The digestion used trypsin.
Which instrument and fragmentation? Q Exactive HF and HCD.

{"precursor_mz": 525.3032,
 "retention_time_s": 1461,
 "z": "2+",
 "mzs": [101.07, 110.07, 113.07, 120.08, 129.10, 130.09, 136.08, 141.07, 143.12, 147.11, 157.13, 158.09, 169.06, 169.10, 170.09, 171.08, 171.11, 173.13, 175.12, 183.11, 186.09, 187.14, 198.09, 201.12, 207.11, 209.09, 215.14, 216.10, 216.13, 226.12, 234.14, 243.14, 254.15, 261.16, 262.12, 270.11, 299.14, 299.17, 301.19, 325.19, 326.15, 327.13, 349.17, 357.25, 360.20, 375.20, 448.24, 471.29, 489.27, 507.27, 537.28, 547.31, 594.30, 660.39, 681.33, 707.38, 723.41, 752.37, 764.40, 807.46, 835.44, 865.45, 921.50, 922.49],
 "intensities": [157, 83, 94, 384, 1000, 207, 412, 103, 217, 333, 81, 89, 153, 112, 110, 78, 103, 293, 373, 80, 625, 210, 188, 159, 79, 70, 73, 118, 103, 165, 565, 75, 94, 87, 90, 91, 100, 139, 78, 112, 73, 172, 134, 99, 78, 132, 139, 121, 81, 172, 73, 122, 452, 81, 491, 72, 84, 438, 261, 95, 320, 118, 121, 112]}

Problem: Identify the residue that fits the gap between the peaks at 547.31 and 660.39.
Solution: gap=113.08; residue=leucine or isoleucine (L/I); residue mass=113.08

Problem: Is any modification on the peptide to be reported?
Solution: The answer is no.

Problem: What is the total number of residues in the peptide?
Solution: Its length is 9 residues.

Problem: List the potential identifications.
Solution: KNFLVVDSK, 99%

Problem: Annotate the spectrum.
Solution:
129.10  y1-H2O
234.14  y2
120.08  imm(F)
147.11  y1
130.09  y1-NH3
226.12  b2-NH3
448.24  y4
349.17  y3
375.20  internal NFL
547.31  y5
921.50  y8
216.13  y2-H2O
807.46  y7
660.39  y6
243.14  b2

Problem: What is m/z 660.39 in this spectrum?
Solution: m/z 660.39 = y6; the last 6 residues (LVVDSK), charge 1+.